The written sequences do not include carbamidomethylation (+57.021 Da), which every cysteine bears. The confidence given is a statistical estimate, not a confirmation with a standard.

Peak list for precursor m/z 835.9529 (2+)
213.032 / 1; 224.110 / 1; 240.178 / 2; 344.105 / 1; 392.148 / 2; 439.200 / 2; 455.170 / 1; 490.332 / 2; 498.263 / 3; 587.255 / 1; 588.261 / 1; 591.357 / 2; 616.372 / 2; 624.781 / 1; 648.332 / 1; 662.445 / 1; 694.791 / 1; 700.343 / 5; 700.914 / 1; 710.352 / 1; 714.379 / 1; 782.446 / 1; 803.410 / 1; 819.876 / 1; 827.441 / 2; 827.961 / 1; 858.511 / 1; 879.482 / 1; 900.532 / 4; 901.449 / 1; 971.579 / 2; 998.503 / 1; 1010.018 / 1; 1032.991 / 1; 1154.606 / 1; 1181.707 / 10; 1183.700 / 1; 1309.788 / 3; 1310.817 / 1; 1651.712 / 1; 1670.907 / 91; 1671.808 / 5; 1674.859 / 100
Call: SCNKPIAGQVVTALGR
Estimated probability: 0.85
Other contenders: another sequence or form (prob. 0.15)
Explained intensity: 46% | Bonds covered: 7 of 15 | Protein match: Transforming growth factor beta-1-induced transcript 1 protein (TGFB1I1, O43294) | Location: 230-245 | Measured neutral mass: 1669.891 Da | Termini: one end was not made by the enzyme | Order not fixed by the main ion series: S1-N3, G8-V10, T12-R16
Fragment matches:
mz,ion
344.105,b3-H2O+
587.255,b5+
591.357,y12++
616.372,y6+
700.343,b6+
827.441,precursor-NH3++
900.532,y9+
971.579,y10+
1154.606,b11+
1181.707,y12+
1309.788,y13+
1670.907,precursor+

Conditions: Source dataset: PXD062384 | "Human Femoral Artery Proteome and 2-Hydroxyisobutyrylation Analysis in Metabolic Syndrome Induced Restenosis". Species of origin: Homo sapiens. The proteins were cleaved with trypsin. The instrument used was timsTOF Pro. Peaks come from MaxQuant's processed lists, in which most multiply charged fragments are given as 1+.